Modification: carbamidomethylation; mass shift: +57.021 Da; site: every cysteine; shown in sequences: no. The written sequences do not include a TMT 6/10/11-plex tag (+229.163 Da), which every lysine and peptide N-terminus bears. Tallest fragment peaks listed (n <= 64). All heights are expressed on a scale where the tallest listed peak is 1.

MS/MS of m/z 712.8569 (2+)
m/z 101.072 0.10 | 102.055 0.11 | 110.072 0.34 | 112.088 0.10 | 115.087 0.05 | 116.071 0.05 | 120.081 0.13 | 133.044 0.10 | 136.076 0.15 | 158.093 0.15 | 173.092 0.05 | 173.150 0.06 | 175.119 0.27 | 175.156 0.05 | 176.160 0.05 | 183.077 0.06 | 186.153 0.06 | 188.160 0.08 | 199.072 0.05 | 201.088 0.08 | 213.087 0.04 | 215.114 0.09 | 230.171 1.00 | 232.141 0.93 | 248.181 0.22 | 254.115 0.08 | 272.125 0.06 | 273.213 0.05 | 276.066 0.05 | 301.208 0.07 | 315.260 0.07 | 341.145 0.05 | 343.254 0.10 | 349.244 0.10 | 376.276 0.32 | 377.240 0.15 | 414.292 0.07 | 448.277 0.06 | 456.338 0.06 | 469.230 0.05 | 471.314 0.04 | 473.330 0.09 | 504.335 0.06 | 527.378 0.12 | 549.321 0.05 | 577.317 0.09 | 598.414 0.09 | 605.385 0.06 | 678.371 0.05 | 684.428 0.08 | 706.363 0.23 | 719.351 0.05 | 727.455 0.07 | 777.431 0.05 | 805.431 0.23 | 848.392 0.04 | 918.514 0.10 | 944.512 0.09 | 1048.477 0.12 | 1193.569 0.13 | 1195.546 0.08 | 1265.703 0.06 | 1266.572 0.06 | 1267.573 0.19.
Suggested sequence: FAEEVLCDGR
Match probability: 99%
Modifications: only the fixed ones
Precursor mass error: +1.7 ppm
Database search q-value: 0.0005
Source protein: Cysteine and glycine-rich protein 1 (CSRP1, I3K300)
Taxon: Oreochromis niloticus
Precursor neutral mass: 1423.699 Da
Stretches of unproven order: C7-D8
What each peak is: E immonium = 102.055 | R-NH3 immonium = 112.088 | F immonium = 120.081 | C(cam) immonium = 133.044 | y1-NH3+ = 158.093 | y1+ = 175.119 | y2-NH3+ = 215.114 | whole tag = 230.171 | y2+ = 232.141 | a1+ = 349.244 | b1+ = 377.240 | b2+ = 448.277 | a3+ = 549.321 | b3+ = 577.317 | a4+ = 678.371 | b4+ = 706.363 | y6+ = 719.351 | a5+ = 777.431 | b5+ = 805.431 | y7+ = 848.392 | b6+ = 918.514 | y9+ = 1048.477 | b8+ = 1193.569

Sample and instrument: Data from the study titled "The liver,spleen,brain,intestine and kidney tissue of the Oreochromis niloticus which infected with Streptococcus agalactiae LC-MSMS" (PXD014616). Derived from Oreochromis niloticus niloticus. The sample: fraction: 5. Enzyme: trypsin. Fragmentation was carried out by HCD, with Q Exactive as the instrument.